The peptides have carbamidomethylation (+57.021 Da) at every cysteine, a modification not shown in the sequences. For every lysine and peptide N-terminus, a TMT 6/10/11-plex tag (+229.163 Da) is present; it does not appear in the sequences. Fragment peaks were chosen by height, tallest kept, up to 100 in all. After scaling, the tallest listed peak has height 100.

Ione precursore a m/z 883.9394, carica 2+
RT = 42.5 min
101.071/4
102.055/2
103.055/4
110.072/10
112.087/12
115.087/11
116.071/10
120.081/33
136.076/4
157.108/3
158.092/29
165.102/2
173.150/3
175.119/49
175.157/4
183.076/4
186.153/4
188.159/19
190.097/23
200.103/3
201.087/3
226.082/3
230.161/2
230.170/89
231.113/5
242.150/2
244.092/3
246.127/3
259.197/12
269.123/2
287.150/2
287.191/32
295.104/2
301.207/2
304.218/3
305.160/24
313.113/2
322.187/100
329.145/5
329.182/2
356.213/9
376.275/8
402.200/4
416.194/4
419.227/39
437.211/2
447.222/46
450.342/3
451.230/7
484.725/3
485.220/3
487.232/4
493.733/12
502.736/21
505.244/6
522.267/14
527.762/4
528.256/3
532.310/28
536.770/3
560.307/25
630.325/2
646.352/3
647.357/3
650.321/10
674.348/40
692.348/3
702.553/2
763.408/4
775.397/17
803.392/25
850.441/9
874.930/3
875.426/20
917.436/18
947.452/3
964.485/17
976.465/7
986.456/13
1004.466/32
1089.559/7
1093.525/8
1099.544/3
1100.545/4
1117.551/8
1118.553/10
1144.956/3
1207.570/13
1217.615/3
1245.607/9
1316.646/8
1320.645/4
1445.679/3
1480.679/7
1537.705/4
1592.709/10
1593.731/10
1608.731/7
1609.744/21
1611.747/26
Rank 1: GCLNENSLQAEFR
How sure: high, 99%
Mods: only the fixed ones
Formula: C71[13C]4H120N21[15N]O25S
Matched intensity: 75%
Cleavages seen: 12 of 12
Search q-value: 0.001
Source protein: Myomegalin (Pde4dip, Q80YT7)
Residues: 1038-1050
Measured neutral mass: 1765.864 Da
Order not shown by the fragments: none
Identified fragments: 175.119 = y1 +R, 322.187 = y2 +F, 451.230 = y3 +E, 522.267 = y4 +A, 650.321 = y5 +Q, 763.408 = y6 +L, 850.441 = y7 +S, 964.485 = y8 +N, 1093.525 = y9 +E, 1207.570 = y10 +N, 1320.645 = y11 +L, 1480.679 = y12 +C, 287.191 = b1 +G, 447.222 = b2 +C, 560.307 = b3 +L, 674.348 = b4 +N, 803.392 = b5 +E, 917.436 = b6 +N, 1004.466 = b7 +S, 1117.551 = b8 +L, 1245.607 = b9 +Q, 1316.646 = b10 +A, 1445.679 = b11 +E, 157.108 = y1-H2O, 158.092 = y1-NH3, 305.160 = y2-NH3, 505.244 = y4-NH3, 947.452 = y8-NH3, 986.456 = b7-H2O, 1099.544 = b8-H2O, 259.197 = a1, 419.227 = a2, 532.310 = a3, 646.352 = a4, 775.397 = a5, 976.465 = a7, 1089.559 = a8, 1217.615 = a9, 874.930 = p-H2O²⁺, 875.426 = p-NH3²⁺, 183.076 = internal AE-H2O, 200.103 = internal QA, 201.087 = internal AE, 226.082 = internal NE-H2O, 242.150 = internal LQ, 244.092 = internal NE, 329.145 = internal QAE, 329.182 = internal SLQ, 101.071 = immonium Q, 102.055 = immonium E, 112.087 = immonium R-NH3, 120.081 = immonium F, 230.170 = intact tag, 1100.545 = b8-H2O iso1, 1118.553 = b8 iso1

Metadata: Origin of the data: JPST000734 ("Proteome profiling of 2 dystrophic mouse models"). The sample originates from Mus musculus. Digestion enzyme: trypsin. Mass spectrometer: Q Exactive. Fragmentation method: HCD.